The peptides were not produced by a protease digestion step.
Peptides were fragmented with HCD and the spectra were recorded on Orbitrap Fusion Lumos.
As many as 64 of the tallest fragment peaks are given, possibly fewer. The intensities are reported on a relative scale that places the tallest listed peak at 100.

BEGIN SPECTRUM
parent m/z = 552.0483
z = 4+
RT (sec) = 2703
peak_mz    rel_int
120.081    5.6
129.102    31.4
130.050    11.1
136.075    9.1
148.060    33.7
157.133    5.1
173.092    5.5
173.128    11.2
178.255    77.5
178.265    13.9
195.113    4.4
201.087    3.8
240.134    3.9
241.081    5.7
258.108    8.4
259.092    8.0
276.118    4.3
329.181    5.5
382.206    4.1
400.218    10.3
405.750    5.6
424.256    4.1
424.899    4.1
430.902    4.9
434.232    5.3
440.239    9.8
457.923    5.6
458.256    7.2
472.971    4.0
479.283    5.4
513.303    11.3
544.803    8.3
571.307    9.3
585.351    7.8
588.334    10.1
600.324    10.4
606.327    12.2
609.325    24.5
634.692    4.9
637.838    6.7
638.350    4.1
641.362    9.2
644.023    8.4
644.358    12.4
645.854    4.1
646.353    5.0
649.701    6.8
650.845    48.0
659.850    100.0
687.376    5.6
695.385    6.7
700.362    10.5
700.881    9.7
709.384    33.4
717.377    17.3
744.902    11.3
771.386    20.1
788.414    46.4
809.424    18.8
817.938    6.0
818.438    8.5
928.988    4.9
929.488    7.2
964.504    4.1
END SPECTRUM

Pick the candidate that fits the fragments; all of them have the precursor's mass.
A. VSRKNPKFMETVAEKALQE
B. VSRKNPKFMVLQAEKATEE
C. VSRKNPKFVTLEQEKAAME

Option A. Count of matched b and y ions: 17 for A, 5 for B and 5 for C.

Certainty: very strong
Peak assignments: b11^2 at 659.850, b11-H2O^2 at 650.845, y7 at 788.414, y1 at 148.060, b12^2 at 709.384, b10^2 at 609.325, y7-NH3 at 771.386, b14^2 at 809.424, y6 at 717.377, b17^3 13C at 644.358, b16^3 at 606.327, b13^2 at 744.902, y1-H2O at 130.050, b10-H2O^2 at 600.324, AEKA internal at 400.218, y5 at 588.334, b11^3 at 440.239, y5-NH3 at 571.307, y2-H2O at 258.108, b17^3 at 644.023, b9^2 at 544.803, y2-NH3 at 259.092, b5 at 585.351, imm F at 120.081, b7^2 at 405.750, AE-CO internal at 173.092, AEK internal at 329.181, b8^2 at 479.283, y2 at 276.118, AE internal at 201.087